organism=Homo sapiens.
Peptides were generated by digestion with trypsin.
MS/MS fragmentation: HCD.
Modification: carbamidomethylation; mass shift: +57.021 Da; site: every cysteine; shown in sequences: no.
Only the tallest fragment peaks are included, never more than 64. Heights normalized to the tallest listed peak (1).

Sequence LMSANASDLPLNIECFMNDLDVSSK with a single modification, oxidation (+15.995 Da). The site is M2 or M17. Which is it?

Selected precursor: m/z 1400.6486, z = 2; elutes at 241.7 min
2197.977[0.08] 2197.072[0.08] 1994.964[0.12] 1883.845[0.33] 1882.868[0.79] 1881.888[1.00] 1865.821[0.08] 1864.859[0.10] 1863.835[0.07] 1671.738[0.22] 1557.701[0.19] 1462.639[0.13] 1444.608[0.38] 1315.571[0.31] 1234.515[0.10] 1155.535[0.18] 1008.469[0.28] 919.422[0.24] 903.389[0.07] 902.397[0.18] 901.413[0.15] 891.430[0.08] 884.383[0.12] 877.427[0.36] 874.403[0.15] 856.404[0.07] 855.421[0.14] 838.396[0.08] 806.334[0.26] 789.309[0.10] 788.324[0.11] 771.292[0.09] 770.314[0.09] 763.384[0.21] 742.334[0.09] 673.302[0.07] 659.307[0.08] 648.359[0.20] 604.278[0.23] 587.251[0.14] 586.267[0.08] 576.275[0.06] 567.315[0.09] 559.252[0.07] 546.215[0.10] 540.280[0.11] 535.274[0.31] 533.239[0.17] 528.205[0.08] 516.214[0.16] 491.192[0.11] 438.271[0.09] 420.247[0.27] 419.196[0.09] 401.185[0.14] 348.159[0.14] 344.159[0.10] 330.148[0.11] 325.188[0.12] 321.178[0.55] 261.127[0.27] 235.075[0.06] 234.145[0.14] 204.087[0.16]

For y11 at 1315.571, y12 at 1444.608 and y16 at 1881.888, M2 gives a match and placement on M17 gives none. It is on M2, making the peptide LM[Oxidation]SANASDLPLNIECFMNDLDVSSK.

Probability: 0.99
Peaks accounted for:
* 234.145 = y2
* 235.075 = int(M[Oxidation]S)
* 261.127 = b2
* 321.178 = y3
* 325.188 = int(PLN)
* 330.148 = b3-H2O
* 344.159 = int(SANA)
* 348.159 = b3
* 401.185 = b4-H2O
* 419.196 = b4
* 420.247 = y4
* 438.271 = int(LPLN)
* 516.214 = b5-NH3
* 533.239 = b5
* 535.274 = y5
* 540.280 = b6-CH4SO
* 567.315 = int(PLNIE)
* 586.267 = b6-H2O
* 587.251 = b6-NH3
* 604.278 = b6
* 648.359 = y6
* 673.302 = b7-H2O
* 742.334 = b8-CH4SO
* 763.384 = y7
* 788.324 = b8-H2O
* 789.309 = b8-NH3
* 806.334 = b8
* 855.421 = b9-CH4SO
* 877.427 = y8
* 891.430 = a9
* 901.413 = b9-H2O
* 902.397 = b9-NH3
* 919.422 = b9
* 1008.469 = y9
* 1155.535 = y10
* 1315.571 = y11
* 1444.608 = y12
* 1557.701 = y13
* 1671.738 = y14
* 1864.859 = y16-NH3
* 1881.888 = y16
* 1994.964 = y17